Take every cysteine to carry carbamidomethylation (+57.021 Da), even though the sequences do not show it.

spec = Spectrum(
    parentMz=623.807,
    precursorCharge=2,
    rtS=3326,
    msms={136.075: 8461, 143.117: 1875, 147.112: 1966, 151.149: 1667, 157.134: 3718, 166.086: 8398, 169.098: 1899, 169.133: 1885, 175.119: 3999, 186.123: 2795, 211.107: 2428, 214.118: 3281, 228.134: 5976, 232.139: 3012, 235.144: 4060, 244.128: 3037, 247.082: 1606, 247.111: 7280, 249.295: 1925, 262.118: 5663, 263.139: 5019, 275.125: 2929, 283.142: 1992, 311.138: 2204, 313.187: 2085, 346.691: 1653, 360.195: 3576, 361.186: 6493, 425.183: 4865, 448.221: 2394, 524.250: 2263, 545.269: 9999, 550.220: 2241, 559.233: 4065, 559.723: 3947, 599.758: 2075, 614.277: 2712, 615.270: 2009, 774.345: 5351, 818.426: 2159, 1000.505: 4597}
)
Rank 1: VM(ox)LLGGDPTDGR [99%]
Formula: C51H87N15O19S | Calculated mass: 1245.6023 Da | Explained intensity: 31% | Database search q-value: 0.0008 | Protein: Pirin family protein (Rmet_0273, Q1LRR7) | Position in protein: 236-247 | Protein's organism: Cupriavidus metallidurans | Precursor neutral mass: 1245.599 Da | Order not fixed by the main ion series: V1-M2, G5-D7, T9-D10
Assigned peaks:
175.119 y1
228.134 LGG internal
232.139 y2
247.111 b2
360.195 b3
448.221 y4
545.269 y5
774.345 y8
1000.505 y10

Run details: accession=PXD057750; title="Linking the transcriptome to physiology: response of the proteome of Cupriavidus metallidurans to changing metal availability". Sample source (organism): Cupriavidus metallidurans CH34. Sample conditions: medium: Tris-buffered mineral salt medium with sodium gluconate. The protease here was trypsin. The spectra come from Orbitrap Exploris 480, and fragmentation was by HCD.